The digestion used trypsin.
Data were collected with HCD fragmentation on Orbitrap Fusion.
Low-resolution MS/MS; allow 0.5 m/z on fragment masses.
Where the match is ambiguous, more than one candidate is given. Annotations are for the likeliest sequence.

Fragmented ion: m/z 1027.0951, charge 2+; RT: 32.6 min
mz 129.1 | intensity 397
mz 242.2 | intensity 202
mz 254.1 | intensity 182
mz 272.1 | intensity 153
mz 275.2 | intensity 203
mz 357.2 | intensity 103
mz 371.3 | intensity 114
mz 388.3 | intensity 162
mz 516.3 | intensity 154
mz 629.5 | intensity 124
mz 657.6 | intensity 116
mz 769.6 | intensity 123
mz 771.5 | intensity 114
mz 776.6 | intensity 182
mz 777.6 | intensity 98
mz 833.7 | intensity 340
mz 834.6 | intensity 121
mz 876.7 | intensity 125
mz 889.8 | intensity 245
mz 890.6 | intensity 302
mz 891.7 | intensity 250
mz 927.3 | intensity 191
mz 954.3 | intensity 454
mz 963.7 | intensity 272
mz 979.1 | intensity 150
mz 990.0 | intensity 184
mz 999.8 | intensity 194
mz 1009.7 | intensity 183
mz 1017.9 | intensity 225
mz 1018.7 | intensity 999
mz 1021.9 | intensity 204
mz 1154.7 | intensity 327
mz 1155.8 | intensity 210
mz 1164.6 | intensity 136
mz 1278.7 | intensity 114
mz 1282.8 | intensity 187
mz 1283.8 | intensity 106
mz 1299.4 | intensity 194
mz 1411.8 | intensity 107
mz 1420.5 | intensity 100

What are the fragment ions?
- y2, 275.2
- y3, 388.3
- y4, 516.3
- y5, 629.5
- y6, 776.6
- y9, 1154.7
- y10, 1282.8
- y11, 1411.8
- y15^2, 927.3
- b3, 272.1
- b10, 1164.6
- b13^2, 769.6
- b14^2, 833.7
- b16^2, 954.3
- y1-18, 129.1
- y3-17, 371.3
- b3-18, 254.1
- a4, 357.2
- p-18^2, 1017.9
- y6 M+1, 777.6
- y9 M+1, 1155.8
- y10 M+1, 1283.8

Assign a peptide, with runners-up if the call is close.
LSALQEEKHQLFLQLKK (prob. 99%)